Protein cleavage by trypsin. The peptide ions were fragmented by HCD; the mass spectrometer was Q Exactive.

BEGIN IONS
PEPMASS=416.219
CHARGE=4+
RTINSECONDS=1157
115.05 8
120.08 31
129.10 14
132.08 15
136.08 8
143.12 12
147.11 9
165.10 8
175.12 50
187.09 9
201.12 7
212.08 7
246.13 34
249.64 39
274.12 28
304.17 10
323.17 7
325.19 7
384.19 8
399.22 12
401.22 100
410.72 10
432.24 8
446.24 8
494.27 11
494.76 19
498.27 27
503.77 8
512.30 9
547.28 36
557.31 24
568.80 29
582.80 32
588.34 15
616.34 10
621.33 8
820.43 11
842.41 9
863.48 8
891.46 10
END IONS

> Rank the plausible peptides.
SWFQHRPPGAPPER 0.99

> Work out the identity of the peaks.
401.22 -> y3; 175.12 -> y1; 249.64 -> y4^2; 547.28 -> b9^2; 246.13 -> a2; 582.80 -> b10^2; 120.08 -> immonium F; 274.12 -> b2; 498.27 -> y4; 557.31 -> y10^2; 820.43 -> y8; 410.72 -> y8^2; 304.17 -> y2; 842.41 -> b6; 384.19 -> y3-17; 621.33 -> y11^2; 323.17 -> internal PPGA

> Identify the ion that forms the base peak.
m/z 401.22: y3, the last 3 residues (PER), charge 1+.